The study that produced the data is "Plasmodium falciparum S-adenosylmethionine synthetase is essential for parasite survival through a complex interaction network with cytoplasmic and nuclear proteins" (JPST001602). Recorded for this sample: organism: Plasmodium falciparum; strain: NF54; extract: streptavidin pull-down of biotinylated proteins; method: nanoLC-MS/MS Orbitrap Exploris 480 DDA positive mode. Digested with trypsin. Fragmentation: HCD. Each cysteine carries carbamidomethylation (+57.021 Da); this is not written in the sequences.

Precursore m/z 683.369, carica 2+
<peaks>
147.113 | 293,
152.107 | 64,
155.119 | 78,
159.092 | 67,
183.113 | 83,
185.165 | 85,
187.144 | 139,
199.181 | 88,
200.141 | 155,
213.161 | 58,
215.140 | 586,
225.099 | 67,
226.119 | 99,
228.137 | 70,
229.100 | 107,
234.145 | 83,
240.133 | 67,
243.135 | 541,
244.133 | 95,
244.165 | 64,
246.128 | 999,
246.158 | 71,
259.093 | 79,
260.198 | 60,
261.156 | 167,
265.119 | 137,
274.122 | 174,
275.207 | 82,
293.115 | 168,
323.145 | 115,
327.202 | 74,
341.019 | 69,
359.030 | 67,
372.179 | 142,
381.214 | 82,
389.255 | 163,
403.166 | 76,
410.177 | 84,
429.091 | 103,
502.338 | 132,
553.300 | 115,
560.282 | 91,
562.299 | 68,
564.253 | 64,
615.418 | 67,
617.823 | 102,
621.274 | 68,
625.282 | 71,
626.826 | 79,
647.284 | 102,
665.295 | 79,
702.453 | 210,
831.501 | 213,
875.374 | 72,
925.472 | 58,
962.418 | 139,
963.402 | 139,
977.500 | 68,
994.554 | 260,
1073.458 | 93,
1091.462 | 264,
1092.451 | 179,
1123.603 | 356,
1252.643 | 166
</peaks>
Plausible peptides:
1. IEEYESIINKK (99%)
Modifications: none
Formula: C61H100N14O21
Calculated mass: 1364.7187 Da
Explained intensity: 44%
Bonds covered: 10 of 10
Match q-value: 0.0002
Stretches of unproven order: none
Assigned peaks:
147.113,y1
215.140,a2
243.135,b2
259.093,internal-EE
265.119,internal-EY-CO
275.207,y2
293.115,internal-EY
372.179,b3
389.255,y3
502.338,y4
553.300,y9-H2O++
562.299,y9++
615.418,y5
617.823,y10-H2O++
626.826,y10++
702.453,y6
831.501,y7
977.500,b8
994.554,y8
1123.603,y9
1252.643,y10
Looks chimeric with: CIESSYEDFSK/2 at m/z 682.79, with y2 234.145, b2 274.122, y3 381.214, b3 403.166, y5 625.282, y7 875.374, y8 962.418, y9 1091.462